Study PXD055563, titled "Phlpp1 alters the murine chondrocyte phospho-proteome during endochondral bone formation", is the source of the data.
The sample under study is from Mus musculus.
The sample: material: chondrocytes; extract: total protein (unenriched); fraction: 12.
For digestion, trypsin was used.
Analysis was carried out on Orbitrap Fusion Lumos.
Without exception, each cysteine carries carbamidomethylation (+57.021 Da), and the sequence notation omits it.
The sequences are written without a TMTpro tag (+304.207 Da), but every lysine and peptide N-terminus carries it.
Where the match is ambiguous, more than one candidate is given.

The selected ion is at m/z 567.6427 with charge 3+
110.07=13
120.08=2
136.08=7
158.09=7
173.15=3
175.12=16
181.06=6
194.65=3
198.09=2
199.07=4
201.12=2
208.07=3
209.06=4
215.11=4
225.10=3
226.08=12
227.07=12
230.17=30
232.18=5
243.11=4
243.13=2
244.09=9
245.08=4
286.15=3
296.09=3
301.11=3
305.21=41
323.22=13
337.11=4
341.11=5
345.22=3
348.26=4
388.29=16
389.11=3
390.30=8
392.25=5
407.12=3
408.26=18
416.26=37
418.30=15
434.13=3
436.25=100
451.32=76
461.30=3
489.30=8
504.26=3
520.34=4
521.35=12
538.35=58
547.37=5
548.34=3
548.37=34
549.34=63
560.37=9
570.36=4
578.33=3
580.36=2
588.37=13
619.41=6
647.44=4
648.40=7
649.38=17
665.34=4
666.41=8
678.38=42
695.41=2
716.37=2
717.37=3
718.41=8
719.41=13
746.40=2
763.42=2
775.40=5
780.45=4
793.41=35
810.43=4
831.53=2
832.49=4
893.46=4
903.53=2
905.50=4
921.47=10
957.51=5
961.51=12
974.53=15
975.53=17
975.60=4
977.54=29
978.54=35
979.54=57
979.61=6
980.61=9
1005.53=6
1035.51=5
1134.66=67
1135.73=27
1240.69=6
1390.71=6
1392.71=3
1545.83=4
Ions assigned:
436.25  b1
451.32  y1
549.34  b2
538.35  y2
678.38  b3
305.21  tag ion
793.41  b4
408.26  a1
649.38  y3-NH3
521.35  a2
921.47  b5
666.41  y3
648.40  y3-H2O
1005.53  y6-H2O
775.40  b4-H2O
1035.51  b6
780.45  y4
520.34  y2-H2O
763.42  y4-NH3
Shortlist:
- MIEDQNQSK	99%
Formula: C59[13C]14H123N15[15N]4O24S | Precursor error: +0.1 ppm | Intensity explained: 41% | Bond coverage: 8 of 8 | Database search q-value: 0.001 | Protein: Thyroid hormone receptor interactor 11 (Trip11, B2RY51) | Species: Mus musculus | Order not shown by the fragments: none